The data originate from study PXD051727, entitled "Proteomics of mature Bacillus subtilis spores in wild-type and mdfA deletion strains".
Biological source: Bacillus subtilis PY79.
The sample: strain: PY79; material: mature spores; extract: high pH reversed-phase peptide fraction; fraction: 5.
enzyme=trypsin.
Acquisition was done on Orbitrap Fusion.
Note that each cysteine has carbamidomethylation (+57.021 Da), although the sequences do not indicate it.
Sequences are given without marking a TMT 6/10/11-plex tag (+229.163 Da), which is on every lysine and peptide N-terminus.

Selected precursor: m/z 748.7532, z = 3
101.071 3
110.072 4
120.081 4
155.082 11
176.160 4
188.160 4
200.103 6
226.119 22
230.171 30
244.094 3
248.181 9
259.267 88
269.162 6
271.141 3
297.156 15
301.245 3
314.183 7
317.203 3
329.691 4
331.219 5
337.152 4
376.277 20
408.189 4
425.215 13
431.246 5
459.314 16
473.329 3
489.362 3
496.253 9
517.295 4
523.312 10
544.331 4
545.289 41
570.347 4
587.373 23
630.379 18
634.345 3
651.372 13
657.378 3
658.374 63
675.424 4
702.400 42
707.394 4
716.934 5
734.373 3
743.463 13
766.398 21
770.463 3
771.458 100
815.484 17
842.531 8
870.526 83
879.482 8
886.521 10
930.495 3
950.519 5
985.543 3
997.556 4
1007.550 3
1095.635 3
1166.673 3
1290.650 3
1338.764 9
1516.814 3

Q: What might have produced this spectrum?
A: SNNLLVPGAAQAIDQM(ox)K
Assignment confidence: 99%

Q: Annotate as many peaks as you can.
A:
101.071 Imm-Q
155.082 PG internal
200.103 AQ internal
226.119 PGA internal
230.171 whole tag
244.094 DQ internal
271.141 AAQ internal
297.156 PGAA internal
317.203 b1
376.277 y1
425.215 PGAAQ internal
431.246 b2
459.314 y2-CH4SO
496.253 PGAAQA internal
517.295 a3
523.312 y2
545.289 b3
587.373 y3-CH4SO
630.379 a4
634.345 y3-NH3
651.372 y3
658.374 b4
702.400 y4-CH4SO
743.463 a5
766.398 y4
771.458 b5
815.484 y5-CH4SO
842.531 a6
870.526 b6
879.482 y5
886.521 y6-CH4SO
950.519 y6
1095.635 b9
1166.673 b10

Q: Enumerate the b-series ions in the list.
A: b1, b2, b3, b4, b5, b6, b9 and b10.